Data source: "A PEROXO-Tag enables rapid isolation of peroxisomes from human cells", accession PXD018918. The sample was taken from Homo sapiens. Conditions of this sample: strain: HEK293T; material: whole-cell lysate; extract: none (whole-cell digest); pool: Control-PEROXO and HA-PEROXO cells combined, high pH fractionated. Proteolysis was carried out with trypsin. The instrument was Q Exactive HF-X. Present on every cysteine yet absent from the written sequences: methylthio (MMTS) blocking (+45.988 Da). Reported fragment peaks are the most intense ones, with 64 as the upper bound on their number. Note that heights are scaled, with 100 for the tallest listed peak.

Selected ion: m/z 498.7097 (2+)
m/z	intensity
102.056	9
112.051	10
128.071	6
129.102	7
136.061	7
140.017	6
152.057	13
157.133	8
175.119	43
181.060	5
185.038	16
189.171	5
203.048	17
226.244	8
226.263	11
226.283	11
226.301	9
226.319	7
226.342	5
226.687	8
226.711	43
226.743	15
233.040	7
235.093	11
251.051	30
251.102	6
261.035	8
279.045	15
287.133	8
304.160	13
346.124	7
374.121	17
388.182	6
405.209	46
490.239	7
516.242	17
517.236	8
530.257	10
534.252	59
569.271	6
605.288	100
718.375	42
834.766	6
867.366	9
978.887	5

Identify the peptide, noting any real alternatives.
1) ECLAETER: 0.99

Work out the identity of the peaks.
y1+ +R: 175.119
y2+ +E: 304.160
y3+ +T: 405.209
y4+ +E: 534.252
y5+ +A: 605.288
y6+ +L: 718.375
y7+ +C: 867.366
b2+ +EC: 279.045
y2-NH3+: 287.133
y3-NH3+: 388.182
y4-H2O+: 516.242
b2-H2O+: 261.035
b3-H2O+: 374.121
a1+: 102.056
a2+: 251.051

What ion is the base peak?
You are looking at y5+ at m/z 605.288, which corresponds to the last 5 residues (AETER), charge 1+.

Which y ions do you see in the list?
y1, y2, y3, y4, y5, y6 and y7.

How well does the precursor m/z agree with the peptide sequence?
With a calculated m/z of 498.7099, the error comes to -0.4 ppm.

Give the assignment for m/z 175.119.
The m/z 175.119 peak is y1+, meaning the last residue (R), charge 1+.